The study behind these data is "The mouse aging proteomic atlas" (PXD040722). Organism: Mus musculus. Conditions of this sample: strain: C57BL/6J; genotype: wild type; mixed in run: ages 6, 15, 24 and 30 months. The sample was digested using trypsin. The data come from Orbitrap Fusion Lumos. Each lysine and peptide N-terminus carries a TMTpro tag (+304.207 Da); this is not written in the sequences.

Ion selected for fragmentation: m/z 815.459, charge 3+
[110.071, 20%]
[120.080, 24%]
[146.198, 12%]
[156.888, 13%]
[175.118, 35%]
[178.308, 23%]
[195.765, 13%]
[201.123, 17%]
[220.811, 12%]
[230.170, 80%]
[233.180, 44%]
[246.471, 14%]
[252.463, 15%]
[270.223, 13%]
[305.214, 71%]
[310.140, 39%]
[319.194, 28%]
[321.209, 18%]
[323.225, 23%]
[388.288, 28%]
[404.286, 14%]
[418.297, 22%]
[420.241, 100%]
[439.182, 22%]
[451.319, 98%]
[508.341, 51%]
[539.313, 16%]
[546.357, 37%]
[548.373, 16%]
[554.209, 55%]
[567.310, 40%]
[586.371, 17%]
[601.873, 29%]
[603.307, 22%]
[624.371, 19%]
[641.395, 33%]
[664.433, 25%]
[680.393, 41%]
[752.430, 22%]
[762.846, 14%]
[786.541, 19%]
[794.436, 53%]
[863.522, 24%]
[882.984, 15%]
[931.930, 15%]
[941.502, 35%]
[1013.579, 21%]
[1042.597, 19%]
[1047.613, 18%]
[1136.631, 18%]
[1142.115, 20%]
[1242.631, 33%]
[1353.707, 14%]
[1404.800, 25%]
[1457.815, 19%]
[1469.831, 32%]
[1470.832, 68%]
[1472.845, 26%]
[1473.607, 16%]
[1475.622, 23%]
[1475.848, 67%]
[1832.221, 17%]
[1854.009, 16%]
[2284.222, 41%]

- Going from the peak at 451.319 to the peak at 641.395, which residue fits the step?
  Spacing 190.076 -> tryptophan (W) with oxidation to kynurenine, residue mass 190.074.

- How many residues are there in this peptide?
  Length: 12 residues.

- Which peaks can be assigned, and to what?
  451.32 is y1, 641.40 is y2, 601.87 is y4++, 1404.80 is y6, 752.43 is y7++, 882.98 is y9++, 420.24 is b1, 567.31 is b2, 680.39 is b3, 794.44 is b4, 941.50 is b5, 1242.63 is b8, 624.37 is y2-NH3, 539.31 is a2, 120.08 is immonium F, 305.21 is intact tag

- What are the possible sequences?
  DFINFVSDKEW(+3.99)K (0.90)

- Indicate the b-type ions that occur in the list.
  b1, b2, b3, b4, b5 and b8.

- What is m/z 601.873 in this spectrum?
  m/z: 601.873 | Ion: y4++ | Description: the last 4 residues (KEWK), charge 2+

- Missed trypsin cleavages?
  Yes, 1: after K9.